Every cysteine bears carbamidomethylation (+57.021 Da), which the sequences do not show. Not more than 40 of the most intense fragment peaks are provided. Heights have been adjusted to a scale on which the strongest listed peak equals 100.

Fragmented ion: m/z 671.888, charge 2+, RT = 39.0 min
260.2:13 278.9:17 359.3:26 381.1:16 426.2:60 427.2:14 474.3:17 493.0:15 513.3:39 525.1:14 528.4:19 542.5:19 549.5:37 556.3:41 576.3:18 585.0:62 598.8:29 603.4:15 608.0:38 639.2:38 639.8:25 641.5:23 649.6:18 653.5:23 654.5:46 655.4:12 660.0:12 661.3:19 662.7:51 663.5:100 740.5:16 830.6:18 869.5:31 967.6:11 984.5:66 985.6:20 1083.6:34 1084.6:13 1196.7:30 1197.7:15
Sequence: NRIEKVEDVLK (0.99)
PTMs: none
Molecular formula: C58H103N17O19
Calculated mass: 1341.7616 Da
Explained intensity: 42%
Taxon: Staphylococcus aureus
Neutral mass: 1341.761 Da
Peak identities: 260.2 = y2 | 359.3 = y3 | 474.3 = y4 | 603.4 = y5 | 830.6 = y7 | 513.3 = b4 | 641.5 = b5 | 740.5 = b6 | 869.5 = b7 | 984.5 = b8 | 493.0 = b8^2 | 1083.6 = b9 | 542.5 = b9^2 | 1196.7 = b10 | 967.6 = b8-NH3 | 662.7 = p-H2O^2 | 985.6 = b8 M+1 | 1084.6 = b9 M+1 | 1197.7 = b10 M+1

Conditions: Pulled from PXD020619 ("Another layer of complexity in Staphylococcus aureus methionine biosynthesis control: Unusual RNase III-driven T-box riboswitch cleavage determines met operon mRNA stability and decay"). The sample was prepared from Staphylococcus aureus subsp. aureus str. Newman. Sample conditions: strain: Newman; material: cells; medium: chemically defined medium without methionine; treatment: methionine addition after methionine deprivation; dose: 10 mM methionine; time: 240 min after methionine addition; method: Orbitrap Elite, label-free. The proteins were cleaved with trypsin. For these spectra the fragmentation method was CID. MS2 resolution: low (0.5 m/z tolerance).